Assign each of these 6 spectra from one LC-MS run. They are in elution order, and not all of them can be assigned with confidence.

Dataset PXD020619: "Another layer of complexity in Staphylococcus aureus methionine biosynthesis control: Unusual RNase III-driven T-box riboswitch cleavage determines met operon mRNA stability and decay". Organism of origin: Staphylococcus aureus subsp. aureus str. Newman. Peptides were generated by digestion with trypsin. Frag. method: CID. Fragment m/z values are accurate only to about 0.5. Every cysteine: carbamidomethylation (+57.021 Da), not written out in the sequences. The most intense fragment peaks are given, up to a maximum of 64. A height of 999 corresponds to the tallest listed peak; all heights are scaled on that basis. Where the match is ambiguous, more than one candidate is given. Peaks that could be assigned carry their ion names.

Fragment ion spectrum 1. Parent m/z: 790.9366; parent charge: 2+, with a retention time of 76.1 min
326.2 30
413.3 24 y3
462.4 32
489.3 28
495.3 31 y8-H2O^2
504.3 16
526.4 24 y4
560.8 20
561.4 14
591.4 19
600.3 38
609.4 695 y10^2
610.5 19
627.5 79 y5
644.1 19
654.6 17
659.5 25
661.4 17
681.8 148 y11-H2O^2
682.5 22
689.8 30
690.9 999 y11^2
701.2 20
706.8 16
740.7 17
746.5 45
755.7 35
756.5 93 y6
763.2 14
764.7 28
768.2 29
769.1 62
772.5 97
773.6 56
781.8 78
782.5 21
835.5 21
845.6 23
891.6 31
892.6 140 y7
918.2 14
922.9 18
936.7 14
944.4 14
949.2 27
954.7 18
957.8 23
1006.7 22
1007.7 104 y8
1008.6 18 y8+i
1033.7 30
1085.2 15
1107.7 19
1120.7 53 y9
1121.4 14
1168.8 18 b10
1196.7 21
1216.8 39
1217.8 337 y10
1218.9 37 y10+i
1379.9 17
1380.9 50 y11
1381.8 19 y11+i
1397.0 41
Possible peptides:
1) TVYPLDK(+8.01)ETIIDR(+10.01) [very strong, 99%]
PTMs: a heavy SILAC label on K7 and a heavy SILAC label on R13
Formula: C58[13C]12H115N11[15N]6O23
Taxon: Staphylococcus aureus
Observed mass: 1579.859 Da

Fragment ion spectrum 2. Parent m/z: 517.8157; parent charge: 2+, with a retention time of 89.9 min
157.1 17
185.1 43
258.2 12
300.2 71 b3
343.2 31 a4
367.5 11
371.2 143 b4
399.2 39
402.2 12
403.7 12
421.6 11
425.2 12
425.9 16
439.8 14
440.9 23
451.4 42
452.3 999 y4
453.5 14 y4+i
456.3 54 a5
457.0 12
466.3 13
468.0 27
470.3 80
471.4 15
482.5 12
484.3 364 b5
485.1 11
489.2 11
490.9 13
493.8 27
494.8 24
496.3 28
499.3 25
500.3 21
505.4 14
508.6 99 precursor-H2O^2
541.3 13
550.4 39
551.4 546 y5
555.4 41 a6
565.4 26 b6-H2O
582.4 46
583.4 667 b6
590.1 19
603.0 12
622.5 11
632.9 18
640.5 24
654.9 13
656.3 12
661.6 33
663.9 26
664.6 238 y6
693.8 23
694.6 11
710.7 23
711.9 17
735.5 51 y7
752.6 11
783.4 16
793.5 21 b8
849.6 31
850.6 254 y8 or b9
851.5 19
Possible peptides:
1) AIDALVPIGR(+10.01) [very strong, 99%]
PTMs: a heavy SILAC label on R10
Formula: C40[13C]6H81N9[15N]4O13
Taxon: Staphylococcus aureus
Observed mass: 1033.617 Da

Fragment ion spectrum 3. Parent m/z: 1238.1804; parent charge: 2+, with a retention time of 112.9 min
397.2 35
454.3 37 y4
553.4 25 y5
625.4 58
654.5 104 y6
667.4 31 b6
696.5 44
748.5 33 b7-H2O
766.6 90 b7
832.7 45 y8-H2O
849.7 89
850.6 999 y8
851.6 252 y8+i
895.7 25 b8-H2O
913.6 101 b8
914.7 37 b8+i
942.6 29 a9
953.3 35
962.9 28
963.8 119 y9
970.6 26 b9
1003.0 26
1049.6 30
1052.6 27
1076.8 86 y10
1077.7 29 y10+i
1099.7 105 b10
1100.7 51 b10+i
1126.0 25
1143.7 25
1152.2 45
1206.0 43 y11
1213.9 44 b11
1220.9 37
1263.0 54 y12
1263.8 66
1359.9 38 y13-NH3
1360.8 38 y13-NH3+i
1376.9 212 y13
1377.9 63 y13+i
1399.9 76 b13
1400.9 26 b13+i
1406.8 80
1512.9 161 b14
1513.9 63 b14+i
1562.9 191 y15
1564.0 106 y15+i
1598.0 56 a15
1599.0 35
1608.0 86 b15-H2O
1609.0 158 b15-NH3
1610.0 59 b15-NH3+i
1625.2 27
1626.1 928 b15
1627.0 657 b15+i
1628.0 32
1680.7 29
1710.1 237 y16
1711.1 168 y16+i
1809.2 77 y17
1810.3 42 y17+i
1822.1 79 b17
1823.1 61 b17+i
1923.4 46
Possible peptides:
1) K(+8.01)IGMTQVFGENGELIPVTVVEAK(+8.01) [very strong, 99%]
PTMs: a heavy SILAC label on K1 and a heavy SILAC label on K23
Formula: C98[13C]12H183N23[15N]4O34S
Taxon: Staphylococcus aureus
Observed mass: 2474.346 Da

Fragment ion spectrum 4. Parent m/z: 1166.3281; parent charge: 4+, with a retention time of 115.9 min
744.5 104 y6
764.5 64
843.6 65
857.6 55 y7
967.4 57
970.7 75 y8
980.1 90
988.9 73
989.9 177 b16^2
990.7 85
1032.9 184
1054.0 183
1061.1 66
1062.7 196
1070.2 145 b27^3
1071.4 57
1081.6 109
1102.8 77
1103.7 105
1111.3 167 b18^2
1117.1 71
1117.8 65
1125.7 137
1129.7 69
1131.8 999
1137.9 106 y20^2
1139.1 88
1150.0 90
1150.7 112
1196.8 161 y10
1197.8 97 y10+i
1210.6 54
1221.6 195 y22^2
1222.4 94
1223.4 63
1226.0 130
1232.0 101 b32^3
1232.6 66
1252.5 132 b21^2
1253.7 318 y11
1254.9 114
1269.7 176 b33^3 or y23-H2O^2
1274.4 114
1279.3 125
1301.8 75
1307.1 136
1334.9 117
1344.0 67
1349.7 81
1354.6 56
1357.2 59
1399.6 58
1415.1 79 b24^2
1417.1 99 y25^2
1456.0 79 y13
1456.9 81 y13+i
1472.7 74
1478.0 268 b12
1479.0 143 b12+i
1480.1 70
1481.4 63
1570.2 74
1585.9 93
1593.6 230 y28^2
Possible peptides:
1) AK(+8.01)ELK(+8.01)EEHGYFEPQQFENPANPEVHELTTGPELLQQFEGK(+8.01) [strong, 90%]
PTMs: a heavy SILAC label on K2, a heavy SILAC label on K5 and a heavy SILAC label on K40
Formula: C190[13C]18H309N47[15N]6O68
Taxon: Staphylococcus aureus
Observed mass: 4661.283 Da

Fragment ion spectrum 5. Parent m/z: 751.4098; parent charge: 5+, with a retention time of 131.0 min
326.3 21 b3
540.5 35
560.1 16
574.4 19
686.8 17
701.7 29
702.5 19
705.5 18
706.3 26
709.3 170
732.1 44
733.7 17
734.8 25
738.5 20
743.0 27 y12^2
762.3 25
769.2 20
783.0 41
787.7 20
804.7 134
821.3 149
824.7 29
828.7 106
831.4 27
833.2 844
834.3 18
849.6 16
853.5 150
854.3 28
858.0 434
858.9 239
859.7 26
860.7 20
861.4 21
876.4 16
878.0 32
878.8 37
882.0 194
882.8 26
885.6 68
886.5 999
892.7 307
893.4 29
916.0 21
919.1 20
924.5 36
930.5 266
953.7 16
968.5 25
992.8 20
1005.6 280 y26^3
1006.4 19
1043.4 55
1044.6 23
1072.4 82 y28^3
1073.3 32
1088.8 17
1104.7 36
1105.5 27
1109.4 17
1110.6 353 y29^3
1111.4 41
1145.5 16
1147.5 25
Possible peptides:
1) VILVNSNPATIMTDK(+8.01)EIADK(+8.01)VYIEPLTHDFIAR(+10.01) [weak, 50%]
Observed mass: 3752.013 Da

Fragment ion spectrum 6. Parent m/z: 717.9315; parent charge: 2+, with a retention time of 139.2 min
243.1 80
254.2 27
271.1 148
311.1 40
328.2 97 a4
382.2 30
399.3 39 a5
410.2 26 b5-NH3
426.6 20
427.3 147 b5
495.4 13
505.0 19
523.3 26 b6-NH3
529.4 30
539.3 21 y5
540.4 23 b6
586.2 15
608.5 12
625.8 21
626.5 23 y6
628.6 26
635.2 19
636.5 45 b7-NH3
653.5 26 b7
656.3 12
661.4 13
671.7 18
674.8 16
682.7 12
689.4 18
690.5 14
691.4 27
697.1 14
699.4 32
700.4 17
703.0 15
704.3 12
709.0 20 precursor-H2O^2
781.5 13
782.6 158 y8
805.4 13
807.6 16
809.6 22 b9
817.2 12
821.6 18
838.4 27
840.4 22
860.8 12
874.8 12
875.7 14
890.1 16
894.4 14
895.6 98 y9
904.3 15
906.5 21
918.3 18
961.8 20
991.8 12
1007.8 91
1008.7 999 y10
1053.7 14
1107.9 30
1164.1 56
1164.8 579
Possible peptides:
1) LGANAILGVSIAVAR(+10.01) [strong, 90%]
PTMs: a heavy SILAC label on R15
Formula: C57[13C]6H113N15[15N]4O18
Taxon: Staphylococcus aureus
Observed mass: 1433.848 Da